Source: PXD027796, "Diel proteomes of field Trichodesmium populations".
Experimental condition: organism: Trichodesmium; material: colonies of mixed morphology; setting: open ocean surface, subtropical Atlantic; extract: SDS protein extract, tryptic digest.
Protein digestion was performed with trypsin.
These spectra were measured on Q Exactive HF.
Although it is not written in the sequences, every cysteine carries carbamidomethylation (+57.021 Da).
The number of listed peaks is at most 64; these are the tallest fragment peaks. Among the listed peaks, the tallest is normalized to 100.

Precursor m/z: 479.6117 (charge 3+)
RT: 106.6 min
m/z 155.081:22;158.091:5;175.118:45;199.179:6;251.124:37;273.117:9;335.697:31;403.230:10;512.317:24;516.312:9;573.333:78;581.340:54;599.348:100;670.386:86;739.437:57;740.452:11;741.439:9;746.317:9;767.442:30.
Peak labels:
ion	m/z
y1 +R	175.118
y3 +ID	403.230
y4 +I	516.312
y5 +G	573.333
y6 +P	670.386
y6^2	335.697
b4	512.317
b5 +S	599.348
b7 +PA	767.442
y1-NH3	158.091
y2-NH3	273.117
b5-H2O	581.340
int. PG	155.081
Best candidate: RLLESPAPGIIDR, probability 99%
Theoretical neutral mass: 1435.8147 Da | Intensity explained: 79% | Bonds covered: 7 of 12 | Observed mass: 1435.813 Da | Peptide ends: one end was not made by the enzyme | Residues the ladder does not order: R1-E4, P6-A7, I11-D12